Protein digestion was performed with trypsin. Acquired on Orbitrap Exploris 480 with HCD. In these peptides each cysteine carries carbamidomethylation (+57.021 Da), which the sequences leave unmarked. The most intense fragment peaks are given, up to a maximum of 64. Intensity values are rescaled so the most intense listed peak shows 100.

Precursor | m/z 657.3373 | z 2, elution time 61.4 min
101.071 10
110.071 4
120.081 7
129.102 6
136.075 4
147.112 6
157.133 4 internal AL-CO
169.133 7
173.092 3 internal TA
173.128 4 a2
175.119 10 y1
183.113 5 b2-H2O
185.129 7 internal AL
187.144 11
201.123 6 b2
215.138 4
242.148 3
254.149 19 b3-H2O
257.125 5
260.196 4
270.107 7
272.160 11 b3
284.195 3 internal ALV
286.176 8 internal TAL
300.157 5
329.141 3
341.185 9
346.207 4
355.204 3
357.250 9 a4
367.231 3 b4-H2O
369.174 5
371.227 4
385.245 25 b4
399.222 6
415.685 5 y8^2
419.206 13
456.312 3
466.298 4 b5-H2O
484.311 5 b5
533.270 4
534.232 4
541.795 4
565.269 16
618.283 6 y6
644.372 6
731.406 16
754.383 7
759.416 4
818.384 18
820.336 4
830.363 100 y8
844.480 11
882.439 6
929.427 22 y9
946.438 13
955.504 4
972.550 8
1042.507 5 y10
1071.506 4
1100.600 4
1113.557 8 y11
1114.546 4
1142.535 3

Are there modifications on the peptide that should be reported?
No, none to report.

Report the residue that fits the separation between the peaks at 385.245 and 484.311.
The step is 99.066; valine (V) has residue mass 99.068 and matches it.

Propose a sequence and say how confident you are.
VTALVPDEEGGAR [confident]
Likely also present: TLQQLSGQIAQK (2+, m/z 657.87): y1 147.11, b2 215.14, y3 346.21, y6 644.37, y7 731.41, y9 972.55, y10 1100.60